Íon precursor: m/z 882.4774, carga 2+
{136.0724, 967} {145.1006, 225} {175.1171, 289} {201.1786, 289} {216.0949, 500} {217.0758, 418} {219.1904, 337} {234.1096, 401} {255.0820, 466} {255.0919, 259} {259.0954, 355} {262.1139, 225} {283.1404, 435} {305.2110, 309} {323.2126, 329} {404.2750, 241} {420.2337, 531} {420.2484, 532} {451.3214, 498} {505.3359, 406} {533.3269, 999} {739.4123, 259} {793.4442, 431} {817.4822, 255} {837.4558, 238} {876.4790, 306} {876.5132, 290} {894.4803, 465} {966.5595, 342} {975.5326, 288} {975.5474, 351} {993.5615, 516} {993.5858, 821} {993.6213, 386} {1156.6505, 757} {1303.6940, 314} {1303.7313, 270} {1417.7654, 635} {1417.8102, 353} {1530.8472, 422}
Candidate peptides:
1. (itraq8)-DLPYTVYFNIQS | very high
Mods: an iTRAQ 8-plex tag on the N-terminus
Elemental formula: C76[13C]7H122N17[15N]O24
Theoretical neutral mass: 1762.9085 Da
Intensity explained: 22%
Bond coverage: 5 of 11
Observed mass: 1762.940 Da
Peak annotations:
- 234.11: y2
- 505.34: a2
- 533.33: b2
- 793.44: b4
- 876.48: b5-H2O
- 975.55: b6-H2O
- 993.56: b6
- 1303.69: b8

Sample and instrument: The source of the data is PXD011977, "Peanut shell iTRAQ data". The biological source of the sample is Arachis hypogaea. The sample: run type: fraction series; material: shell; extract: high-pH reversed-phase peptide fraction; itraq channels: mixed treatment conditions. The proteins had been digested by trypsin. Run on TripleTOF 5600.